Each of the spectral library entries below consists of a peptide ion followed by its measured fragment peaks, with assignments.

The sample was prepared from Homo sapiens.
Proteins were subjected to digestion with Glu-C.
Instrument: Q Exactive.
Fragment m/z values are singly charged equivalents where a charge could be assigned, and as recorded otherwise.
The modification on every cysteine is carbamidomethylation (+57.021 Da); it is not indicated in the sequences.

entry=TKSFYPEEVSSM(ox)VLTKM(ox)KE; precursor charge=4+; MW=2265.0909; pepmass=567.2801
#mass	I(rel)	Annotation
199.1077	25
201.1232	21
227.1023	37
230.1497	25	b2
259.0920	24
276.1391	17
276.1554	23	y2
277.6521	17
356.1451	36	internal-PEE
423.1901	18	y3
464.2505	15	b4
551.2825	16	y4
554.2588	17
588.3350	15	y5-CH4SO
589.3191	15
599.3177	33	a5
609.3023	14	b5-H2O
627.3132	53	b5
652.3331	42	y5
664.3497	16
696.3699	16
701.4175	15	y6-CH4SO
717.4149	22
765.4183	34	y6
864.4868	21	y7
891.4759	69
982.4514	16	b8
1098.5513	18	y9
1121.5850	90	y10-CH4SO
1185.5853	82	y10
1220.6562	16	y11-CH4SO
1284.6503	31	y11
1331.6754	38
1349.6971	23	y12-CH4SO
1399.7408	17
1413.6967	20	y12
1546.7950	100
1575.7861	18	y14-CH4SO
1639.7902	30	y14
1702.8851	96
//
Match confidence: 99%